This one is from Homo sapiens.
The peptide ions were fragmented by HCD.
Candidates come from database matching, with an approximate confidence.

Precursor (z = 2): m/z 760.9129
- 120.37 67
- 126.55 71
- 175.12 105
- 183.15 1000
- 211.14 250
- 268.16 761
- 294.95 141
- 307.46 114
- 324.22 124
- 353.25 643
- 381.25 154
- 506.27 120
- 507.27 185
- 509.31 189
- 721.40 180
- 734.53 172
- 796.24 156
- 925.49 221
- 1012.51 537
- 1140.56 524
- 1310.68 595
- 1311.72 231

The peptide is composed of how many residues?
Its length is 14 residues.

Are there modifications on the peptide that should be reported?
None to report.

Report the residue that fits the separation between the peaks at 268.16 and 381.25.
The distance between the peaks is 113.09, which fits the residue mass of leucine or isoleucine (L/I), 113.08.

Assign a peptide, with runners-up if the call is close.
PIGLQSGFLTFGQR
Assignment confidence: very high

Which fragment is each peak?
y1 (175.12) | a2 (183.15) | b2 (211.14) | b3 (268.16) | a4 (353.25) | b4 (381.25) | y4 (507.27) | b5 (509.31) | y6 (721.40) | y8 (925.49) | y9 (1012.51) | y10 (1140.56) | y12 (1310.68)

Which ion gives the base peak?
That peak, m/z 183.15, is a2: the first 2 residues (PI), charge 1+, minus CO.

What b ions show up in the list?
b2, b3, b4 and b5.

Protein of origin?
Pleckstrin homology domain-containing family G member 6 (PLEKHG6, Q3KR16), residues 243 to 256.